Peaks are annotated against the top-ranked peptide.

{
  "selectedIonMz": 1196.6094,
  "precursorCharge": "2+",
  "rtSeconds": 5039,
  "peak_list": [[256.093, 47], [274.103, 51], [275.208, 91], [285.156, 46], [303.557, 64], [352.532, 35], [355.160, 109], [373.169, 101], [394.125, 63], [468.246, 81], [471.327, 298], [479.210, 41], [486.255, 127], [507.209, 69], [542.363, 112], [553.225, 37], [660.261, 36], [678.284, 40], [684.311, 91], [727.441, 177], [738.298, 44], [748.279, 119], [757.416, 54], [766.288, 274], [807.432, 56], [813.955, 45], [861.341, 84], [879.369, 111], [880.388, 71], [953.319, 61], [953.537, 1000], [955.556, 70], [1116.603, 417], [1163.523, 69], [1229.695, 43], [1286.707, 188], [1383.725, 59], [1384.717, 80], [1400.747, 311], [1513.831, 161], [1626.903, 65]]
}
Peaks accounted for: 275.208 -> y2 | 471.327 -> y4 | 542.363 -> y5 | 727.441 -> y7 | 953.537 -> y9 | 1116.603 -> y10 | 1229.695 -> y11 | 1286.707 -> y12 | 1400.747 -> y13 | 1513.831 -> y14 | 757.416 -> y14²⁺ | 1626.903 -> y15 | 813.955 -> y15²⁺ | 274.103 -> b3 | 373.169 -> b4 | 486.255 -> b5 | 766.288 -> b7 | 879.369 -> b8 | 1163.523 -> b11 | 1383.725 -> y13-NH3 | 256.093 -> b3-H2O | 355.160 -> b4-H2O | 468.246 -> b5-H2O | 748.279 -> b7-H2O | 738.298 -> a7 | 285.156 -> int. ING | 394.125 -> int. LC[Trioxidation]E | 507.209 -> int. LC[Trioxidation]EL | 1384.717 -> y13-NH3 13C
Peptide call: DGTVLC[Trioxidation]ELINGLYPEGQAPVKK
Reliability: highly likely
Chemical formula: C104H170N26O36S
Theoretical neutral mass: 2391.1992 Da
Intensity explained: 87%
Bond coverage: 14 of 21
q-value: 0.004
Stretches of unproven order: D1-T3, C6-E7, P14-E15, G16-Q17, P19-V20

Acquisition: Species sampled: Bos taurus. Proteins were subjected to digestion with trypsin. Note that the instrument was Q Exactive HF.